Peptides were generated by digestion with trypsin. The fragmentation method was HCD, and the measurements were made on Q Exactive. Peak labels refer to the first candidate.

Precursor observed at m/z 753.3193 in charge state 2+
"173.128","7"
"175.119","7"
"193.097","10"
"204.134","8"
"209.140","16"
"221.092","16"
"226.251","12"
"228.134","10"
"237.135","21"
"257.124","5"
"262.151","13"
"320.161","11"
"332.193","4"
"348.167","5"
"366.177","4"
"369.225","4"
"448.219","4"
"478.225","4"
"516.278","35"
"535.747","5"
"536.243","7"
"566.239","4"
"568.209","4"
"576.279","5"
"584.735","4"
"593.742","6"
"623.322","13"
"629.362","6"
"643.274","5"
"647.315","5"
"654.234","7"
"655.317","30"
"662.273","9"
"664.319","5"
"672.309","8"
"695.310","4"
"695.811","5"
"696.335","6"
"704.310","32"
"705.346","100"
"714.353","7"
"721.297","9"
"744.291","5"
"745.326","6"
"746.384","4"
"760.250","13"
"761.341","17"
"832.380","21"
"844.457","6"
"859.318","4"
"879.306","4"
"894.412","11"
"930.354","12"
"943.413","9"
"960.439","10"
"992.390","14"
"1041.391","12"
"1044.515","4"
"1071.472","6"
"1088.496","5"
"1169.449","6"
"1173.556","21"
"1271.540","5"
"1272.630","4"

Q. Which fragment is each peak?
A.
175.12 y(1) +R
262.15 y(2) +S
478.23 y(4) +TD
760.25 y(6) +S[+79.9663]D
859.32 y(7) +V
930.35 y(8) +A
593.74 y(10)++ +QQ
643.27 y(11)++ +V
221.09 b(2) +GY
320.16 b(3) +V
448.22 b(4) +Q
576.28 b(5) +Q
647.32 b(6) +A
746.38 b(7) +V
662.27 y(6)-H3PO4
761.34 y(7)-H3PO4
832.38 y(8)-H3PO4
960.44 y(9)-H3PO4
1041.39 y(9)-NH3
1088.50 y(10)-H3PO4
1169.45 y(10)-NH3
584.74 y(10)-H2O++
193.10 a(2)

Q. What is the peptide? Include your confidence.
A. GYVQQAVS[+79.9663]DTDSR (strong, 95%)

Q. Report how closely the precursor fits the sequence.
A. The mass error is +3.0 ppm, as the calculated m/z is 753.3170.